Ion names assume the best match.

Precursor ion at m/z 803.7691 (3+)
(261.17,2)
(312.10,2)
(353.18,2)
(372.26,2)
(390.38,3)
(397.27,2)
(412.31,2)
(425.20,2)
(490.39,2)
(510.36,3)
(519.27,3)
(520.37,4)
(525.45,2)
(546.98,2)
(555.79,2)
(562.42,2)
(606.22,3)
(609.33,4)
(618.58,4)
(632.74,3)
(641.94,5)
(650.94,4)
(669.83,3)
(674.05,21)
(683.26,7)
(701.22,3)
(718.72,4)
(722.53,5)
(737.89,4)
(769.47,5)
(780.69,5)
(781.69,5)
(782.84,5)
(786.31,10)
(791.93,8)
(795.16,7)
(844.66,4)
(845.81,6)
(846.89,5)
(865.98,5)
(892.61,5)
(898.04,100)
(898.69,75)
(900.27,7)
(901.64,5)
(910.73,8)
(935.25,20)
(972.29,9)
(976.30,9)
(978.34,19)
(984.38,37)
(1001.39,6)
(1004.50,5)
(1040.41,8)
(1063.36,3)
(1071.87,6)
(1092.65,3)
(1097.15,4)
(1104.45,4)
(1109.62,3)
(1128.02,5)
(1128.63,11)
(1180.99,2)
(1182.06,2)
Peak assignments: 510.36 (y4); 609.33 (y5 +V); 722.53 (y6 +L); 978.34 (y8 +QQ); 1109.62 (y9 +M); 669.83 (y11++ +QT); 737.89 (y12++ +K[+8.0142]); 845.81 (y14++ +ES); 910.73 (y15++ +E); 984.38 (y16++ +F); 1040.41 (y17++ +I); 1097.15 (y18++ +L); 935.25 (b8); 1128.02 (b19++); 701.22 (b6-H2O)
Best candidate: ESLIFEESK[+8.0142]QTMQQLVEIIK[+8.0142]
Certainty: 0.99
Lower-ranked matches: n/a
Mods: a heavy SILAC label on K9 and a heavy SILAC label on K20
Calculated monoisotopic mass: 2408.2844 Da
Share of listed intensity explained: 25%
Cleavages seen: 13 of 19
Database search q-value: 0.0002
Taxon: Staphylococcus aureus
Measured neutral mass: 2408.285 Da

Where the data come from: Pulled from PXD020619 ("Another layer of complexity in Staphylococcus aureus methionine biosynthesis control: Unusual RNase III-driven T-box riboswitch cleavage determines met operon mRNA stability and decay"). Organism(s): Staphylococcus aureus subsp. aureus str. Newman. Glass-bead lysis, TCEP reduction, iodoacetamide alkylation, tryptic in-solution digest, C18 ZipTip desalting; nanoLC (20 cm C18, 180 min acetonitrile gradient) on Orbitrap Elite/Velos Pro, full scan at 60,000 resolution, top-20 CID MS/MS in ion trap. Recorded for this sample: strain: Newman; material: cells; medium: chemically defined medium without methionine; treatment: methionine addition after methionine deprivation; dose: 10 mM methionine. Digestion was done with trypsin. Fragments were measured at unit resolution, so match them within 0.5 m/z.